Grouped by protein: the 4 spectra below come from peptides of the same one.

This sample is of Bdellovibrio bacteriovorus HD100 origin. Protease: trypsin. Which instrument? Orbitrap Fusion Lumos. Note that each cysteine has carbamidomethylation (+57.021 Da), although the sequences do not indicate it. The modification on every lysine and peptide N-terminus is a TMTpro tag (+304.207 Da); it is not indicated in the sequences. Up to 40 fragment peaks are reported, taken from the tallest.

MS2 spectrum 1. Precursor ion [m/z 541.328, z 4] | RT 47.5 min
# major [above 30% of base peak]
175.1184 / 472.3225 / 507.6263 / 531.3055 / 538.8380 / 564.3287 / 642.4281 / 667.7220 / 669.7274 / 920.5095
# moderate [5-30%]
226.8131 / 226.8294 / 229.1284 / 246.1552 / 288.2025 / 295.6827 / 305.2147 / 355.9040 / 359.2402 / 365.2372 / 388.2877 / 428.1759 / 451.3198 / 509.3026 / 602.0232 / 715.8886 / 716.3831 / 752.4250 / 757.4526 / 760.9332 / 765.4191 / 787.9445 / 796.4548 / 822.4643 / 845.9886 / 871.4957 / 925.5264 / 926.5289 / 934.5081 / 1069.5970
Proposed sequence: REAKPTNDAVLIAR, 99%
Annotation: y1 175.1184; y2-NH3 229.1284; y2 246.1552; b2(2+) 295.6827; intact tag 305.2147; y3 359.2402; b4(3+) 365.2372; internal PTND 428.1759; y4 472.3225; b8(3+) 507.6263; b9(3+) 531.3055; b4-NH3(2+) 538.8380; b10(3+) 564.3287; b11(3+) 602.0232; y6 642.4281; b8-NH3(2+) 752.4250; y7 757.4526; b8(2+) 760.9332; b9-NH3(2+) 787.9445; b9(2+) 796.4548; b10(2+) 845.9886; y8 871.4957; y10 1069.5970

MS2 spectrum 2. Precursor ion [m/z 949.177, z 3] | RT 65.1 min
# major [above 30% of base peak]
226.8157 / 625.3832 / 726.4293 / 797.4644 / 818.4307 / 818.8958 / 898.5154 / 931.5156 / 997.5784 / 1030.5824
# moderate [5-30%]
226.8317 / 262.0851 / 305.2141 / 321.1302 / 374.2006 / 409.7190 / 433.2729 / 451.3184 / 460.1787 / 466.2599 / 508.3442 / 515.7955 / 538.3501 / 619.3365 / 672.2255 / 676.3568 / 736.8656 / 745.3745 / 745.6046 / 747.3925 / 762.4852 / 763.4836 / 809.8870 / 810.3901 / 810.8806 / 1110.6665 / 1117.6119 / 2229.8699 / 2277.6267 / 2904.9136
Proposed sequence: QADGAALVSSGNNM[Oxidation]VLVTATSSK, 99%
Annotation: internal NM[Oxidation] 262.0851; intact tag 305.2141; b1 433.2729; y1 451.3184; y2 538.3501; b3 619.3365; y3 625.3832; b4 676.3568; y4 726.4293; b5 747.3925; y5 797.4644; b6 818.4307; y6 898.5154; b7 931.5156; y7 997.5784; b8 1030.5824; y8 1110.6665; b9 1117.6119

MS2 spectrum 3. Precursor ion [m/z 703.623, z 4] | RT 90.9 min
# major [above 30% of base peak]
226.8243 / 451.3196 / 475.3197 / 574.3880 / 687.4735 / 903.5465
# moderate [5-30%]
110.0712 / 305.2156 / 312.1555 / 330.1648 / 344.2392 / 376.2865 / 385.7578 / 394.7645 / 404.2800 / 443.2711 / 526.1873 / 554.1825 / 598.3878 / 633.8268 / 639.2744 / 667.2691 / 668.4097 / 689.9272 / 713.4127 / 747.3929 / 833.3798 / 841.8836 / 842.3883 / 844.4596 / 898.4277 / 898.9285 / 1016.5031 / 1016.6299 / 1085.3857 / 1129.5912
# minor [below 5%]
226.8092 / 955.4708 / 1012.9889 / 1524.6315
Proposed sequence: VAVLTDILGDEDHLGDMDFK, 99%
Annotation: imm H 110.0712; intact tag 305.2156; internal LTD-H2O 312.1555; internal LTD 330.1648; a1 376.2865; b1 404.2800; y1 451.3196; b2 475.3197; b3 574.3880; y2 598.3878; y8(2+) 633.8268; b4 687.4735; y3 713.4127; y12-NH3(2+) 833.3798; y12(2+) 841.8836; y12(2+) isotope 842.3883; y4 844.4596; y13(2+) 898.4277; y13(2+) isotope 898.9285; b6 903.5465; y6 1016.5031; b7 1016.6299; y7 1129.5912

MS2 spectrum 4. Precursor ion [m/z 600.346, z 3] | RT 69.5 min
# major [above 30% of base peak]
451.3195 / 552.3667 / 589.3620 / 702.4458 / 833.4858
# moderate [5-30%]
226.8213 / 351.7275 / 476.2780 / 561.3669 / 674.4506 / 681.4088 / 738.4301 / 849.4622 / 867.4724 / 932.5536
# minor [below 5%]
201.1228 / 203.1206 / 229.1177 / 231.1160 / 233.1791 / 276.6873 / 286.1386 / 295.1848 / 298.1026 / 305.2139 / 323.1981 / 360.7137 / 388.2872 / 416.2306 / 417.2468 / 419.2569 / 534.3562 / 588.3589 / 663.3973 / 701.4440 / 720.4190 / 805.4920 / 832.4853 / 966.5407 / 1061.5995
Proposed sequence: NGLLMVEGETK, 99%
Annotation: internal VE-CO 201.1228; internal MV-CO 203.1206; internal VE 229.1177; internal MV 231.1160; y2(2+) 276.6873; internal VEG 286.1386; intact tag 305.2139; y4-H2O(2+) 360.7137; b1 419.2569; y1 451.3195; b2 476.2780; y2-H2O 534.3562; y2 552.3667; a3 561.3669; b3 589.3620; y3-H2O 663.3973; a4 674.4506; y3 681.4088; b4 702.4458; y4-H2O 720.4190; y4 738.4301; a5 805.4920; b5 833.4858; y5-H2O 849.4622; y5 867.4724; b6 932.5536; y6 966.5407; b7 1061.5995

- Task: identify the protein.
  Polyribonucleotide nucleotidyltransferase (pnp, Q6MMS2).

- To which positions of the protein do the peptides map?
  QADGAALVSSGNNMVLVTATSSK (24-46), REAKPTNDAVLIAR (77-90), NGLLMVEGETK (181-191), VAVLTDILGDEDHLGDMDFK (478-497).

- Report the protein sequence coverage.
  That is 68 of 697 residues, so 10%.